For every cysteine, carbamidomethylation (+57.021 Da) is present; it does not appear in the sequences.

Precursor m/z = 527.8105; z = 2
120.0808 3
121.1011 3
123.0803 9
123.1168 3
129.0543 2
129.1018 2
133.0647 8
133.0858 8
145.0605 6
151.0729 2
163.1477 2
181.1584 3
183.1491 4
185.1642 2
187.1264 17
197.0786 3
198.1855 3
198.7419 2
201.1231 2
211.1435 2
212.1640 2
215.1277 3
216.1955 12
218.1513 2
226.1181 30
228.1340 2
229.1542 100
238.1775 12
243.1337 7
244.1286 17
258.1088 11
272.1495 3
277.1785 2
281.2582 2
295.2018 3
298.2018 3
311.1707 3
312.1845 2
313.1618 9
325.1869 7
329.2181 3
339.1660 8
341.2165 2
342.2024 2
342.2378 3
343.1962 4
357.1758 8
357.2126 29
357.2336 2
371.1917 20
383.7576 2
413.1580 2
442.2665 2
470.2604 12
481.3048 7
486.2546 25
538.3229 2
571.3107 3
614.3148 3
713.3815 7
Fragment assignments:
ion	m/z
y2 +PI	229.15
y3 +L	342.24
b1 +[+43.0058]-T	145.06
b2 +V	244.13
b3 +L	357.21
b4 +E	486.25
b5 +Q	614.31
b6 +V	713.38
y2-18	211.14
b2-18	226.12
a3	329.22
int(QV)	228.13
int(LE)	243.13
int(EQ)	258.11
int(EQV-18)	339.17
int(QVL)	341.22
int(VLE)	342.20
int(EQV)	357.18
int(LEQ)	371.19
int(VLEQ)	470.26
Interpretation: [+43.0058]-TVLEQVLPI
P(correct): 90%
Mods: carbamylation on the N-terminus; Formula: C48H83N11O15; Monoisotopic mass: 1053.6070 Da; Error: -0.5 ppm; Share of listed intensity explained: 64%; From protein: DnaJ homolog subfamily B member 1 (DNAJB1, P25685); Location: 332-340; Organism: Homo sapiens; Observed mass: 1053.606 Da; Order not shown by the fragments: P8-I9

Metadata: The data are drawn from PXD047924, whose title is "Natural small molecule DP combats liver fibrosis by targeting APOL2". The sample under study is from Homo sapiens. Recorded for this sample: strain: LX-2; material: hepatic stellate cells (live-cell labeling); comparison: 10 µM DP-PT probe versus no-probe control. The proteins had been digested by trypsin. The measurements used Q Exactive as the mass spectrometer and HCD for fragmentation.